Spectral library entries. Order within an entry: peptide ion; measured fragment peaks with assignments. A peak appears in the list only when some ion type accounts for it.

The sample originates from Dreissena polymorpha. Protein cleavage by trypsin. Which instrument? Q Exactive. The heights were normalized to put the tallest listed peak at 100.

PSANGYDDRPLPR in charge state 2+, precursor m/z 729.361
136.074 : 30.1 [immonium Y];
157.096 : 15.4 [a2];
167.080 : 15.5 [b2-H2O];
175.119 : 56.1 [y1];
185.091 : 13.5 [b2];
238.118 : 12.7 [b3-H2O];
255.143 : 15.3 [y2-NH3];
256.126 : 30.3 [b3];
272.169 : 34.9 [y2];
377.220 : 53.2 [y6²⁺];
482.299 : 44.3 [y4];
637.317 : 10.2 [y11²⁺];
638.415 : 59.5 [y5];
705.270 : 14.9 [b7];
720.338 : 47.3 [p-H2O²⁺];
720.854 : 100.0 [p-NH3²⁺];
736.404 : 10.2 [y6-NH3];
753.429 : 15.1 [y6];
820.297 : 28.1 [b8];
851.422 : 9.6 [y7-NH3];
976.404 : 14.2 [b9];
1186.528 : 10.2 [b11];
1343.618 : 10.6 [y12-NH3]
Est. probability: 99%